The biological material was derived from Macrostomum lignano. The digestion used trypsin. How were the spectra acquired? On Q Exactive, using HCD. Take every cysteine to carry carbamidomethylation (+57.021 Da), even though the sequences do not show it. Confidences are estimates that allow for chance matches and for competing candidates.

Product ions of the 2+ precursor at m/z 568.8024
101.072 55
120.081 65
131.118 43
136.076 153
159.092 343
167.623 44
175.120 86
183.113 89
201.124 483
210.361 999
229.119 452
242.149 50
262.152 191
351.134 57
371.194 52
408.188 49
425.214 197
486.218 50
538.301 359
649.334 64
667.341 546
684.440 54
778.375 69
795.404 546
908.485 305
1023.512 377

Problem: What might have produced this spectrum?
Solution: IDIQELYSR
Conf.: 0.99

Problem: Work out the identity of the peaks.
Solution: 101.072 (Q immonium) | 136.076 (Y immonium) | 175.120 (y_1) | 201.124 (a_2) | 229.119 (b_2) | 242.149 (internal-IQ) | 262.152 (y_2) | 371.194 (internal-IQE) | 408.188 (y_3-17) | 425.214 (y_3) | 486.218 (internal-DIQE) | 538.301 (y_4) | 649.334 (y_5-18) | 667.341 (y_5) | 778.375 (y_6-17) | 795.404 (y_6) | 908.485 (y_7) | 1023.512 (y_8)